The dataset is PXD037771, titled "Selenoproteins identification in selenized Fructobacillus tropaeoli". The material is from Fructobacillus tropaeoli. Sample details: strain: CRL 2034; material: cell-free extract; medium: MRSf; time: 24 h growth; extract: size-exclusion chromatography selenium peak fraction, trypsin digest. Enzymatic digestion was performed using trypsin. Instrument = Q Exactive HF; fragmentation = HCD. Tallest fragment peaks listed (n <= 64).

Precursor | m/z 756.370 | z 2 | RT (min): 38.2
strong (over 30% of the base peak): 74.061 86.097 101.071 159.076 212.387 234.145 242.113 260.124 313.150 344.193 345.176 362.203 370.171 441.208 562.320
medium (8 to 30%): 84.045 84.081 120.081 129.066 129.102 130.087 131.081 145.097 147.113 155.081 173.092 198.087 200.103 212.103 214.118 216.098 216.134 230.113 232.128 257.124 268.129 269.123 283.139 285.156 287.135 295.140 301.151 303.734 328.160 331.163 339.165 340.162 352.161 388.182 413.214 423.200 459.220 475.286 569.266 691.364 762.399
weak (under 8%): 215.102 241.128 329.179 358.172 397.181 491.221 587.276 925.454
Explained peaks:
ion	m/z
y1	147.11
y2	234.15
y3	362.20
y4	475.29
y5	562.32
y6	691.36
y7	762.40
y8	925.45
b2	159.08
b3	260.12
b4	331.16
b5	388.18
b6	459.22
b7	587.28
y1-H2O	129.10
y1-NH3	130.09
y2-H2O	216.13
y3-H2O	344.19
y3-NH3	345.18
b3-H2O	242.11
b4-H2O	313.15
b5-H2O	370.17
b6-H2O	441.21
b7-H2O	569.27
a1	74.06
a2	131.08
a3	232.13
int AG	129.07
int TA-CO	145.10
int TA-H2O	155.08
int TA	173.09
int QS-H2O	198.09
int AQ	200.10
int GTA-H2O	212.10
int QS	216.10
int GTA	230.11
int GAQ	257.12
int GTAG	287.14
int TAGA	301.15
int AGAQ	328.16
int SIQ	329.18
immonium E-H2O	84.05
immonium K-NH3	84.08
immonium L/I	86.10
immonium Q	101.07
Proposed sequence: TGTAGAQYAESIQSK
Posterior probability: 99%
Alternatives: none
Modified residues: none; Molecular formula: C63H102N18O25; Share of listed intensity explained: 83%; Backbone bonds with an ion: 13 of 14; Taxon: Fructobacillus tropaeoli; Measured neutral mass: 1510.725 Da